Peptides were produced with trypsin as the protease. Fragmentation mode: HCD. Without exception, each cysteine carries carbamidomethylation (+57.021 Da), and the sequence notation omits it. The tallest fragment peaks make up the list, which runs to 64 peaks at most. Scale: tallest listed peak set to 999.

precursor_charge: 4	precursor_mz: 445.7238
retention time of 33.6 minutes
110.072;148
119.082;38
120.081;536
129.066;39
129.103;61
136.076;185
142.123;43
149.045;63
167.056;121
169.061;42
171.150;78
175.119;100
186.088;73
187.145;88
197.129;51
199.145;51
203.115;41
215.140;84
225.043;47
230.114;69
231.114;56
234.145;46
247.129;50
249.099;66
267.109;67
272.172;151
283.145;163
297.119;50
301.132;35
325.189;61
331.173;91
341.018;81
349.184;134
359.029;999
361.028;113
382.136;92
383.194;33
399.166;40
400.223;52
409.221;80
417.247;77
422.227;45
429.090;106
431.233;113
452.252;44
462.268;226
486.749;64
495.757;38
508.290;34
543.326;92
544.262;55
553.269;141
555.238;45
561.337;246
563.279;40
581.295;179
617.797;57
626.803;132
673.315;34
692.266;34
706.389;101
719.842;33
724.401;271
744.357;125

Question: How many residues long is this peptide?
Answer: Peptide length = 15 residues.

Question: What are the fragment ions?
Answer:
175.119,y1
349.184,y3
462.268,y4
561.337,y5
724.401,y6
431.233,y7^2+
495.757,y8^2+
553.269,y9^2+
626.803,y10^2+
215.140,b2
400.223,b4
331.173,y3-18
543.326,y5-18
706.389,y6-18
422.227,y7-18^2+
486.749,y8-18^2+
544.262,y9-18^2+
617.797,y10-18^2+
197.129,b2-18
325.189,b3-18
383.194,b4-17
187.145,a2
186.088,internal QG
230.114,internal TQ
249.099,internal EH-18
267.109,internal EH
301.132,internal HY
382.136,internal DEH
110.072,imm H
120.081,imm F
136.076,imm Y

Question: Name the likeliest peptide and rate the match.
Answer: ITQGQFDEHYVLSSR (prob. 99%)

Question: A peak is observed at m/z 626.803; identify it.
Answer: The ion at m/z 626.803 is y10^2+, corresponding to the last 10 residues (FDEHYVLSSR), charge 2+.

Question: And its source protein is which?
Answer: Creatine kinase S-type, mitochondrial (CKMT2, P17540), residues 150 to 164.

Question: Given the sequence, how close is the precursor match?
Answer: The deviation from the calculated m/z of 445.7220 is +4.1 ppm.

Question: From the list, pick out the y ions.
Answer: y1, y3, y4, y5, y6, y7, y8, y9 and y10.